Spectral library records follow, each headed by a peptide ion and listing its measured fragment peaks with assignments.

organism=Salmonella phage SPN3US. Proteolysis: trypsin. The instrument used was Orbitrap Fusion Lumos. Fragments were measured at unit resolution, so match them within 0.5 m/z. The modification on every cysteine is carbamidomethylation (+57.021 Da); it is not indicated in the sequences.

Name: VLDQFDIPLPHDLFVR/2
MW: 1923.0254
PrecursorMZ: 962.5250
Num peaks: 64
120.08 22 immonium F
129.12 16
175.07 18 y1
183.14 13
185.16 23 a2
187.13 13
197.22 12
201.21 18
213.16 23 b2
214.19 16
215.16 17
227.17 18
231.10 17
233.18 13
243.18 13
244.10 32
249.16 14
261.19 15
272.20 17
284.24 18
296.16 20
302.22 12
310.19 14 b3-H2O
314.23 16
328.22 19 b3
330.19 13
339.19 13
341.22 14
344.22 18
346.15 17
355.13 19
357.18 22
359.14 13
360.20 14
373.17 20
385.17 14
391.23 15
403.16 15 y3-H2O
413.22 16
442.23 17
443.26 14
454.23 16
456.24 15 b4
470.24 15
472.19 12
474.19 13
475.14 13
484.20 20
493.18 17
502.19 14
506.20 18
526.23 14
534.31 29 y4
567.26 12
585.26 14 b5-H2O
619.25 18
649.25 15 y5
718.25 19 b6
732.22 14
831.36 14 b7
883.35 32 y7
1093.49 100 y9
1094.46 15 y9 isotope
1206.51 14 y10
Confidence: very high, 99%

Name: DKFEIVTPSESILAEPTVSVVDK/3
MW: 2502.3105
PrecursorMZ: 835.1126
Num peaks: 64
120.07 16 immonium F
129.15 29
136.11 21
147.16 23 y1
157.09 30
169.09 31
171.03 19
173.11 27
175.14 19
183.17 22
185.23 41
187.15 17
197.11 49
198.08 18
199.11 36
201.09 24
217.05 16
226.18 19
227.17 17
256.13 24
261.18 19
262.16 25 y2
276.16 17
280.16 21
284.11 20
286.12 23
288.24 18
296.21 19
298.19 27
314.17 22
316.26 16
361.19 23 y3
367.21 21
383.12 34
385.19 22
401.15 18
422.84 31 y8²⁺
460.24 16 y4
466.16 25
484.20 35
496.30 18
520.20 22 b4
547.19 42 y5
548.22 17 y5 isotope
595.31 18
608.43 16 b11-H2O²⁺
628.24 23
633.33 26 b5
646.20 22 y6
655.97 16
722.35 17
732.33 43 b6
817.32 21
826.47 23
844.41 100 y8
845.37 51 y8 isotope
973.40 29 y9
974.34 17 y9 isotope
1011.43 17
1044.46 39 y10
1045.46 28 y10 isotope
1157.36 24
1158.36 17
1215.38 19
Confidence: very high, 99%

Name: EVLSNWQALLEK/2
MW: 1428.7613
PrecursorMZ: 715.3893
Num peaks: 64
120.19 11
129.30 14
130.20 9
136.23 14
147.28 18 y1
169.27 18
173.24 25
175.34 10
183.25 29
185.27 13
197.28 13
200.31 13
201.27 100 a2
202.26 11
211.27 18 b2-H2O
215.27 9
229.26 53 b2
243.22 12
244.22 10
258.27 22 y2-H2O
270.25 12
276.25 17 y2
296.32 11
298.30 14
315.28 14
316.24 17
324.36 14 b3-H2O
330.26 12
341.29 10
342.33 12 b3
356.18 11
357.28 12
369.28 10
386.34 10
387.34 10
389.40 26 y3
401.27 9 a4
411.37 11 b4-H2O
452.32 10
470.29 9
499.32 11
502.44 20 y4
513.33 10
529.38 14
573.47 32 y5
584.30 15
587.38 9
662.41 17
663.35 16
683.43 14
684.44 12
688.50 12
697.62 19
701.48 22 y6
734.34 11
887.53 27 y7
902.54 16
948.49 9
974.59 10
1001.57 22 y8
1015.62 14
1073.59 9
1088.61 40 y9
1201.64 18 y10
Confidence: very high, 99%

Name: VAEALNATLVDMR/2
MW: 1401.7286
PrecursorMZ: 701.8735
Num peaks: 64
102.10 12
110.12 29
120.17 12
129.07 17
130.10 10
136.07 11
143.18 36 a2
147.16 11
157.20 14 y1-H2O
159.13 11
169.14 11
171.14 59 b2
173.24 12
175.11 29 y1
183.08 11
185.11 16
186.19 10
187.15 11
201.14 38
213.19 21
223.15 12
229.17 17
241.16 9
247.12 25
251.14 13
272.23 44 a3
299.18 10
300.16 41 b3
306.16 100 y2
314.21 10
342.24 19
343.21 14
345.23 9
351.19 19
355.22 13
357.15 9
371.23 22 b4
382.15 10
385.25 14
412.21 10
421.18 15 y3
456.25 10 a5
482.24 10
483.29 9
516.41 9
520.27 14 y4
565.30 15
595.29 11
633.26 19 y5
664.31 11
684.31 9
734.36 42 y6
805.39 38 y7
840.36 9
902.37 12
911.39 12
919.47 81 y8
920.43 14 y8 isotope
938.57 9
939.52 18
1032.47 41 y9
1052.58 10
1103.58 24 y10
1232.60 10 y11
Confidence: very high, 99%

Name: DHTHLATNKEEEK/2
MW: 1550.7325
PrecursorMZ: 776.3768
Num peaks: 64
129.16 9 y1-H2O
175.12 9
239.19 11
240.15 9
253.11 33 b2
258.22 13
276.23 10 y2
331.22 10
336.29 18
354.20 20 b3
406.20 12
463.23 9 a4
480.22 8
491.17 15 b4
519.28 11
534.20 11 y4
545.31 9
575.29 9
590.93 9
599.86 12 y10²⁺
602.34 10
604.29 14 b5
629.22 14
630.30 10
631.77 12
635.93 10
639.04 13
643.94 12
647.69 16
650.35 12 y11²⁺
657.33 14 b6-H2O
658.82 22
660.08 18
661.81 22
662.52 14
663.87 11
669.96 14
671.02 16
675.35 9 b6
676.57 15
685.41 11
689.30 20
692.52 10
702.11 9
703.23 9
707.89 9
710.05 13
712.44 29
716.09 20
718.71 15
725.48 11
729.04 9
730.08 9
740.46 17
741.37 10
749.62 11
754.83 10
758.42 100 b7-H2O or y6-H2O
759.38 21
767.49 36 parent-H2O²⁺
877.36 12 y7
948.50 22 y8
1061.51 14 y9
1198.59 17 y10
Confidence: very high, 99%